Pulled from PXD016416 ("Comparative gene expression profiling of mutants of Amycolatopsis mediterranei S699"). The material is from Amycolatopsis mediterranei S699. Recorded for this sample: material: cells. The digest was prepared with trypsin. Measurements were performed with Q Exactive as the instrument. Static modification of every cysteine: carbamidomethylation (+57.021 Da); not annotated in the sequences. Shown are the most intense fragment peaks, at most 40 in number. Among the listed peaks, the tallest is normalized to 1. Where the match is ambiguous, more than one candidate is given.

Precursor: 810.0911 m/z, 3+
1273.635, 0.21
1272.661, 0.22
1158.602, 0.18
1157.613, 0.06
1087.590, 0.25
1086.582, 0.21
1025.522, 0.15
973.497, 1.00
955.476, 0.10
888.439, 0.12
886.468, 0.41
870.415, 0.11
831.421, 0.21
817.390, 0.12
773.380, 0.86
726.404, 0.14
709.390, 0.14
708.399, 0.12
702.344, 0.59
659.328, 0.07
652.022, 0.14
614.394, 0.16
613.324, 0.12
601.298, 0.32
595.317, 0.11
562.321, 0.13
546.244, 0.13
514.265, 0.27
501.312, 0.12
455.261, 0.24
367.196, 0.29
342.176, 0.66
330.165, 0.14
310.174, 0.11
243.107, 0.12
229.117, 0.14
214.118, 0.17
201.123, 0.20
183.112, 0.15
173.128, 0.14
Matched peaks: y2 +YK 310.174 | y3 +G 367.196 | y4 +F 514.265 | y5 +S 601.298 | y6 +T 702.344 | y7 +A 773.380 | y8 +L 886.468 | y9 +S 973.497 | y10 +I 1086.582 | y11 +A 1157.613 | b2 +VN 214.118 | b3 +Q 342.176 | b4 +I 455.261 | b6 +GT 613.324 | b7 +L 726.404 | y9-H2O 955.476 | b6-H2O 595.317 | b7-H2O 708.399 | b7-NH3 709.390 | b10-H2O 1025.522 | internal LS-CO 173.128 | internal LS-H2O 183.112 | internal LS 201.123 | internal LD 229.117 | internal NQ 243.107 | internal LSE 330.165 | y10+i 1087.590
Assignment: VNQIGTLSETLDAISLATSFGYK
Match confidence: 0.99
PTMs: none; Elemental formula: C108H174N26O37; Theoretical neutral mass: 2427.2533 Da; Precursor mass error: -0.8 ppm; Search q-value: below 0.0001; From protein: Enolase (eno, A0A9R0UDF2); Measured neutral mass: 2427.251 Da